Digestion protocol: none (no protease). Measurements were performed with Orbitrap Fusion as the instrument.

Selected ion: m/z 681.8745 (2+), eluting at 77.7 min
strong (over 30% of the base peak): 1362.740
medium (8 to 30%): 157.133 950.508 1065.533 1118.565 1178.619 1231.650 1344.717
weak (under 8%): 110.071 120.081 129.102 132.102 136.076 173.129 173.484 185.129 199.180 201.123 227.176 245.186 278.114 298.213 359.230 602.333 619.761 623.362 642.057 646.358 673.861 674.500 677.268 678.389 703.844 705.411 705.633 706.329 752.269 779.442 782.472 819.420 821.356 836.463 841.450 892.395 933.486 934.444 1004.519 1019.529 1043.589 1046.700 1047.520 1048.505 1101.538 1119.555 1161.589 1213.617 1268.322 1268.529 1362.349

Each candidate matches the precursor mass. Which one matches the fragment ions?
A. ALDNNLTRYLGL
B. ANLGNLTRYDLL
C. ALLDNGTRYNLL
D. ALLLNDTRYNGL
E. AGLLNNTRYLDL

Answer: C
Matching the b and y ions to the spectrum gives 5 for A, 5 for B, 16 for C, 7 for D and 3 for E.

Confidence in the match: 0.99
Fragment matches: 132.102 [y1+]; 245.186 [y2+]; 359.230 [y3+]; 678.389 [y5+]; 779.442 [y6+]; 836.463 [y7+]; 950.508 [y8+]; 1065.533 [y9+]; 1178.619 [y10+]; 646.358 [y11++]; 185.129 [b2+]; 298.213 [b3+]; 841.450 [b8+]; 1004.519 [b9+]; 1118.565 [b10+]; 1231.650 [b11+]; 227.176 [y2-H2O+]; 933.486 [y8-NH3+]; 1047.520 [y9-H2O+]; 1048.505 [y9-NH3+]; 1161.589 [y10-NH3+]; 1101.538 [b10-NH3+]; 157.133 [a2+]; 1362.740 [prec+]; 278.114 [internal YN]; 136.076 [Y immonium]